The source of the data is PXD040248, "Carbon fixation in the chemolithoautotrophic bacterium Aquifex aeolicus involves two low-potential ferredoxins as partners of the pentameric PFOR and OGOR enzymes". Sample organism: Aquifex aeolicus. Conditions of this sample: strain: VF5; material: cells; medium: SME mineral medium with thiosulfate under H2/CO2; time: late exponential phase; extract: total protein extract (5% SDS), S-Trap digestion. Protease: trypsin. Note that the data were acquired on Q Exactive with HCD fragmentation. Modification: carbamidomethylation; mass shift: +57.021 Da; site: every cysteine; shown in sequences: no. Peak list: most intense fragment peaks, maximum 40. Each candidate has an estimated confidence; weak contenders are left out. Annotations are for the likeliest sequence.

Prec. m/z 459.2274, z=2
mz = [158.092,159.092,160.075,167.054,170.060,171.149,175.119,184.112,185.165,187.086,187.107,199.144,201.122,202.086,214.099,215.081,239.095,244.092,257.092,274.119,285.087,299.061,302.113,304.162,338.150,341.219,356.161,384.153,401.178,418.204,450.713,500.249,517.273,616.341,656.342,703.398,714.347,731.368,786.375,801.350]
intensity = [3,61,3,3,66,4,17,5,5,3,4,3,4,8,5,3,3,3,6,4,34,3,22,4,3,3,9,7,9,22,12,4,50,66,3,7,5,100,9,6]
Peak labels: y(1)-17 (158.092) | immonium W (159.092) | int VV-28 (171.149) | y(1) (175.119) | int VV (199.144) | int NE (244.092) | a(2) (274.119) | b(2) (302.113) | y(2) (304.162) | b(3) (401.178) | y(3) (418.204) | precursor-17^2+ (450.713) | b(4) (500.249) | y(4) (517.273) | y(5) (616.341) | y(6)-17 (714.347) | y(6) (731.368)
Leading candidate: WDVVNER
Reliability: 99%
PTMs: none
Formula: C40H60N12O13
Error: -0.0 ppm
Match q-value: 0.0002
Species: Aquifex aeolicus
Measured neutral mass: 916.440 Da
Termini: one end was not made by the enzyme